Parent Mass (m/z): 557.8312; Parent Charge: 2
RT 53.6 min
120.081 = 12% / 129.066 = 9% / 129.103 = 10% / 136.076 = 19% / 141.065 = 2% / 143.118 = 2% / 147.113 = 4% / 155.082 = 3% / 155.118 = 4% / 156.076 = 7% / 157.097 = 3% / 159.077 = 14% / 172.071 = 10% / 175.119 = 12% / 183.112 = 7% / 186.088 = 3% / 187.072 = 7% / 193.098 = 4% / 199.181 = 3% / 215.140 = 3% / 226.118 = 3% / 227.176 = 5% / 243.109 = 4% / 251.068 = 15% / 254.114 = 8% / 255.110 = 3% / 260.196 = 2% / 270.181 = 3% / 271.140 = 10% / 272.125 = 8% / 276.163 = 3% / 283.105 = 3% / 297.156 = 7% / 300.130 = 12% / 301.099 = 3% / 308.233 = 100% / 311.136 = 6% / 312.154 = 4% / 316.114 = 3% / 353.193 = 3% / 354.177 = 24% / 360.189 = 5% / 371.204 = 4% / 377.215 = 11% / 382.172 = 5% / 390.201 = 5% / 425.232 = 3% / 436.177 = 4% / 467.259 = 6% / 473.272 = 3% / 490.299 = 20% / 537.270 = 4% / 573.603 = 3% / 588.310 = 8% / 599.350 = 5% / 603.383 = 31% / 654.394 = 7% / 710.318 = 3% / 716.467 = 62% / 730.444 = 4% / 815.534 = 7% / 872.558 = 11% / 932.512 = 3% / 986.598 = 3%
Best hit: GANGVILITTR
Probability correct: 99%
Formula: C48H87N15O15
Theoretical neutral mass: 1113.6506 Da
Mass error: -2.5 ppm
Share of listed intensity explained: 36%
Cleavages seen: 9 of 10
Protein: SusC/RagA family TonB-linked outer membrane protein (GCM10007049_36030, A0A918QAR9)
Position in protein: 217-227
Taxon: Echinicola pacifica
Precursor neutral mass: 1113.648 Da
Fragment annotation:
120.081 = 12% n/a / 129.066 = 9% b2 / 129.103 = 10% n/a / 136.076 = 19% n/a / 141.065 = 2% n/a / 143.118 = 2% n/a / 147.113 = 4% n/a / 155.082 = 3% n/a / 155.118 = 4% n/a / 156.076 = 7% n/a / 157.097 = 3% n/a / 159.077 = 14% n/a / 172.071 = 10% n/a / 175.119 = 12% y1 / 183.112 = 7% n/a / 186.088 = 3% n/a / 187.072 = 7% n/a / 193.098 = 4% n/a / 199.181 = 3% n/a / 215.140 = 3% n/a / 226.118 = 3% n/a / 227.176 = 5% n/a / 243.109 = 4% b3 / 251.068 = 15% n/a / 254.114 = 8% n/a / 255.110 = 3% n/a / 260.196 = 2% n/a / 270.181 = 3% internal GVI / 271.140 = 10% internal NGV / 272.125 = 8% n/a / 276.163 = 3% y2 / 283.105 = 3% b4-NH3 / 297.156 = 7% n/a / 300.130 = 12% b4 / 301.099 = 3% n/a / 308.233 = 100% n/a / 311.136 = 6% n/a / 312.154 = 4% n/a / 316.114 = 3% n/a / 353.193 = 3% n/a / 354.177 = 24% n/a / 360.189 = 5% y3-NH3 / 371.204 = 4% n/a / 377.215 = 11% y3 / 382.172 = 5% b5-NH3 / 390.201 = 5% n/a / 425.232 = 3% n/a / 436.177 = 4% n/a / 467.259 = 6% n/a / 473.272 = 3% y4-NH3 / 490.299 = 20% y4 / 537.270 = 4% n/a / 573.603 = 3% n/a / 588.310 = 8% n/a / 599.350 = 5% n/a / 603.383 = 31% y5 / 654.394 = 7% n/a / 710.318 = 3% n/a / 716.467 = 62% y6 / 730.444 = 4% n/a / 815.534 = 7% y7 / 872.558 = 11% y8 / 932.512 = 3% n/a / 986.598 = 3% y9

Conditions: The protease here was trypsin.